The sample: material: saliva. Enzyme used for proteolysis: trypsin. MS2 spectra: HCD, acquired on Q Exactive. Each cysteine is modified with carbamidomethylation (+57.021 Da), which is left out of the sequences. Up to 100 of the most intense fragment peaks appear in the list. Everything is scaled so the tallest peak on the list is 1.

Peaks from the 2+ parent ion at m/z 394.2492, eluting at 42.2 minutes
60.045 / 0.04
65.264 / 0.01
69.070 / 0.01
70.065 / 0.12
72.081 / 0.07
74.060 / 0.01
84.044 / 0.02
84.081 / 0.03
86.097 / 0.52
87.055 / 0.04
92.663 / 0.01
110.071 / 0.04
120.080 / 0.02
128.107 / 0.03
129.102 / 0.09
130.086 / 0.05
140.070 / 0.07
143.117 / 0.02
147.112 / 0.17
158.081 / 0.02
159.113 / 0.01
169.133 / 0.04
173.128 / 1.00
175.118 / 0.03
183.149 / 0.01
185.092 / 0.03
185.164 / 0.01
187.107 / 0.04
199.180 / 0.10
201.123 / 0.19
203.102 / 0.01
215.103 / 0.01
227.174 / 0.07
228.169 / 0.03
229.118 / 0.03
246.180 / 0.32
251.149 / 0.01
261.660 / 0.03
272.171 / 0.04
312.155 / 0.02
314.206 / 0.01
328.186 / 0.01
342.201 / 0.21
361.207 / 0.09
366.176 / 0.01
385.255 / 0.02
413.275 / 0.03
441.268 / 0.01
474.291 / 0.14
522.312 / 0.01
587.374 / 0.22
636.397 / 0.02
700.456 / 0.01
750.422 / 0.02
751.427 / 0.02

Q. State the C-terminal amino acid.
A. The residue is lysine (K).

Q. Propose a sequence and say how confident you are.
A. SLILDVK
Certainty: strong
Not ruled out: SILLDVK, very weak

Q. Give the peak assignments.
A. 60.05 -> a1, 72.08 -> imm V, 84.08 -> imm K-NH3, 86.10 -> imm L/I, 129.10 -> y1-H2O, 130.09 -> y1-NH3, 147.11 -> y1, 173.13 -> a2, 187.11 -> internal-DV-CO, 199.18 -> internal-LI-CO, 201.12 -> b2, 215.10 -> internal-DV, 227.17 -> internal-LI, 228.17 -> y2-H2O, 229.12 -> internal-LD, 246.18 -> y2, 314.21 -> b3, 328.19 -> internal-LDV, 342.20 -> internal-ILD, 361.21 -> y3, 441.27 -> internal-ILDV, 474.29 -> y4, 587.37 -> y5, 700.46 -> y6

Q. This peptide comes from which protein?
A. Terminal uridylyltransferase 7 (TUT7, Q5VYS8), residues 538 to 544; the same sequence is also encoded elsewhere (other genes: 3).

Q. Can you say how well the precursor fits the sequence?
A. We calculate m/z 394.2498, so the error is -1.6 ppm.

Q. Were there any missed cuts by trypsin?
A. No missed cleavages.